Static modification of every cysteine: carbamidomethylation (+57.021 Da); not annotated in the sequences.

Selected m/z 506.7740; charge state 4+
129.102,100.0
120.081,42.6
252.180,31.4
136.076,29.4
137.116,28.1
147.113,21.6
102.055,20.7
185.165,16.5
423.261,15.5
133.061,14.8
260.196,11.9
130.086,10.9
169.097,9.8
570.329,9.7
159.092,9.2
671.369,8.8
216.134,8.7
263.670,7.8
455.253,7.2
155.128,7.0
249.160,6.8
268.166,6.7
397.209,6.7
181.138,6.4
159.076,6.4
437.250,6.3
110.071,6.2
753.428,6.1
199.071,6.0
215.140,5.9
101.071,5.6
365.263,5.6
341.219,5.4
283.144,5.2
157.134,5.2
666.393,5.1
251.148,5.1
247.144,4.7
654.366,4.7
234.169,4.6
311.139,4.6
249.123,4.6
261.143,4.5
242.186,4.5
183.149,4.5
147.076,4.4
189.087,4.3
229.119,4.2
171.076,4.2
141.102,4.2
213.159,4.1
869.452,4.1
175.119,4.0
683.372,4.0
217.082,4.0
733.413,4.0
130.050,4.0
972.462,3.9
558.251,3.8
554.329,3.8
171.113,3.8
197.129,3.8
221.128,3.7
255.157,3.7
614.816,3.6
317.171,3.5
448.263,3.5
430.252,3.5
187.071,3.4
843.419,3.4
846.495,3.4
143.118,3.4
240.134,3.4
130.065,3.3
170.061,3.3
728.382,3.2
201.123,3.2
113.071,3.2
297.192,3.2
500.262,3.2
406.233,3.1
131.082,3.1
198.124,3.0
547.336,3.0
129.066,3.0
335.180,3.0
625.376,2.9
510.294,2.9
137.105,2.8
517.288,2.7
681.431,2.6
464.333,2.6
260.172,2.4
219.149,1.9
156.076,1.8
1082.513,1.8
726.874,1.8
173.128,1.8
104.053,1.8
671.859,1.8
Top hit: ASKPAVEIKQEGDTFYIK
Confidence in the match: 99%
Modified residues: none; Chemical formula: C92H146N22O29; Calculated mass: 2023.0626 Da; Precursor mass error: +2.1 ppm; Intensity explained: 48%; Bond coverage: 13 of 17; Protein's organism: Homo sapiens; Neutral mass: 2023.067 Da
Labelled peaks: 147.113 (y1+) | 260.196 (y2+) | 423.261 (y3+) | 570.329 (y4+) | 671.369 (y5+) | 843.419 (y7+) | 972.462 (y8+) | 614.816 (y10++) | 869.452 (y15++) | 159.076 (b2+) | 455.253 (b5+) | 554.329 (b6+) | 683.372 (b7+) | 129.102 (y1-H2O+) | 130.086 (y1-NH3+) | 242.186 (y2-H2O+) | 406.233 (y3-NH3+) | 1082.513 (y9-H2O+) | 726.874 (y12-H2O++) | 437.250 (b5-H2O+) | 131.082 (a2+) | 268.166 (int PAV) | 297.192 (int KPA) | 397.209 (int PAVE) | 510.294 (int PAVEI) | 101.071 (imm(Q)) | 102.055 (imm(E)) | 120.081 (imm(F)) | 136.076 (imm(Y))

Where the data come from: The sample comes from Homo sapiens. The data were collected using HCD fragmentation.